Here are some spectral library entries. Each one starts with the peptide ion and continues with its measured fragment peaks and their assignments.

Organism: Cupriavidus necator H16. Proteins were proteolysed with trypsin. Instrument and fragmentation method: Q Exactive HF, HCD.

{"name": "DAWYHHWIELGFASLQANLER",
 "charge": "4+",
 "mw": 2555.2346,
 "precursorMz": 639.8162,
 "peaks": [[177.1022, 5, "int(GF-CO)"], [186.0872, 4, "int(AN)"], [201.1233, 6, "int(SL)"], [205.0972, 4, "int(GF)"], [215.1393, 4, "int(IE-CO)"], [229.1185, 4], [242.1500, 8, "int(LQ)"], [243.1339, 4, "int(IE)"], [254.1502, 6], [282.1448, 5], [288.1341, 6], [289.1617, 5], [297.1192, 5], [345.1556, 3, "a3+"], [356.6904, 17, "y6-H2O++"], [373.1502, 5, "b3+"], [382.2077, 4], [400.2177, 3, "y3-NH3+"], [402.2451, 4], [411.1867, 7], [417.2457, 12, "y3+"], [484.7112, 4], [498.7090, 10, "b7++"], [514.2617, 7, "y4-NH3+"], [517.2744, 5], [531.2886, 40, "y4+"], [541.2543, 9], [555.2511, 10, "b8++"], [585.2986, 4, "y5-NH3+"], [594.6255, 3], [602.3256, 100, "y5+"], [605.7737, 5], [619.7723, 39, "b9++"], [633.3581, 3], [662.3172, 6], [673.2723, 4, "b5+"], [676.3152, 20, "b10++"], [690.8282, 3], [695.8196, 3, "b11-H2O++"], [696.3199, 6], [704.3942, 7], [704.8250, 93, "b11++"], [712.3754, 6, "y6-H2O+"], [713.3577, 38, "y6-NH3+"], [730.3841, 83, "y6+"], [764.3619, 23], [769.3543, 4, "b12-H2O++"], [778.3597, 26, "b12++"], [808.4332, 4], [810.3326, 11, "b6+"], [813.8777, 21, "b13++"], [843.4696, 8, "y7+"], [848.3887, 30, "b14-H2O++"], [857.3927, 9, "b14++"], [881.4401, 3], [913.4739, 3, "y8-NH3+"], [930.5009, 7, "y8+"], [996.4099, 11, "b7+"], [1004.4281, 4], [1025.5184, 3], [1109.4949, 14, "b8+"], [1238.5374, 14, "b9+"], [1351.6210, 8, "b10+"], [1408.6438, 14, "b11+"]]}
Estimated confidence: secure

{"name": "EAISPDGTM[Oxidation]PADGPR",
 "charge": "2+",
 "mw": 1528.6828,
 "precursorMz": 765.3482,
 "peaks": [[106.9051, 3], [110.0716, 3], [155.0815, 3, "int(GP)"], [157.0971, 4, "int(SP-CO)"], [169.0973, 3, "int(PA)"], [173.0925, 14, "a2+"], [173.1286, 12, "int(IS-CO)"], [183.0767, 16, "b2-H2O+"], [183.1134, 2, "int(IS-H2O)"], [185.0921, 8, "int(SP)"], [201.0772, 4], [201.0872, 76, "b2+"], [201.1238, 21, "int(IS)"], [209.4398, 34], [213.0873, 8, "int(PD)"], [250.9879, 2], [268.1659, 16], [270.1081, 4, "int(PDG)"], [272.1603, 3, "int(AIS)"], [288.1183, 4], [296.1604, 20, "b3-H2O+"], [300.1187, 3, "int(SPD)"], [314.1707, 28, "b3+"], [329.1931, 74, "y3+"], [355.1982, 3], [356.1822, 3], [365.1815, 8], [371.1562, 3, "int(PDGT)"], [383.1925, 28, "b4-H2O+"], [401.2037, 15, "b4+"], [440.1781, 2], [444.2196, 2, "y4+"], [458.1877, 3], [500.1804, 3], [518.1921, 8, "int(PDGTM[Oxidation])"], [533.2540, 13, "y11-CH4SO++"], [556.2470, 18, "y11-H2O++"], [565.2510, 94, "y11++"], [567.7625, 4], [576.7670, 10, "y12-CH4SO++"], [581.7558, 2], [587.2144, 3], [599.7617, 11, "y12-H2O++"], [605.2215, 3], [608.7673, 51, "y12++"], [612.3101, 58, "y6+"], [756.3502, 2, "precursor-H2O++"], [756.8507, 7], [759.3447, 16, "y7+"], [796.3936, 3, "y8-CH4SO+"], [801.3083, 6], [853.4157, 20, "y9-CH4SO+"], [860.3944, 7, "y8+"], [917.4161, 30, "y9+"], [968.4438, 4, "y10-CH4SO+"], [1032.4421, 20, "y10+"], [1065.4979, 59, "y11-CH4SO+"], [1111.4823, 6, "y11-H2O+"], [1129.4949, 100, "y11+"], [1134.5278, 2], [1152.5302, 25, "y12-CH4SO+"], [1199.5071, 2, "y12-NH3+"], [1216.5289, 46, "y12+"], [1265.6107, 2, "y13-CH4SO+"]]}
Estimated confidence: secure